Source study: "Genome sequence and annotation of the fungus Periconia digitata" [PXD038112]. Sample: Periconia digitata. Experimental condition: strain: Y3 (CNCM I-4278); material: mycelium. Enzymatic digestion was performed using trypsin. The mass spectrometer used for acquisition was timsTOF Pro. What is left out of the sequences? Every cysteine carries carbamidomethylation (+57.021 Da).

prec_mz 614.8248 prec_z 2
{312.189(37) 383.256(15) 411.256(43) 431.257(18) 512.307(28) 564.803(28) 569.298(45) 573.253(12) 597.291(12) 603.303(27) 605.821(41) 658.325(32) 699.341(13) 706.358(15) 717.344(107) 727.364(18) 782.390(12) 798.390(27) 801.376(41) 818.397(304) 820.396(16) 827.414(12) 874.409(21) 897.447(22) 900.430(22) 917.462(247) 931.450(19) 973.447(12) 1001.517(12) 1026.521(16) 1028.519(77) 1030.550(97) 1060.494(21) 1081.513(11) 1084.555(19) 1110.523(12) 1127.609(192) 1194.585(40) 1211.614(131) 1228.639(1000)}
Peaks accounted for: y4 (431.257), y6 (603.303), y7 (717.344), y8 (818.397), y9 (917.462), y10 (1030.550), y11 (1127.609), b3 (312.189), b4 (411.256), b5 (512.307), b8 (798.390), y7-H2O (699.341), y8-NH3 (801.376), y9-NH3 (900.430), prec-H2O++ (605.821), prec (1228.639)
Candidate sequences:
1) TPIVTNGDINGK - high, 99%
Modifications: none | Monoisotopic mass: 1227.6459 Da | Mass error: -8.8 ppm | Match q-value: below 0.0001 | Species: Periconia digitata | Order not shown by the fragments: G7-D8, I9-K12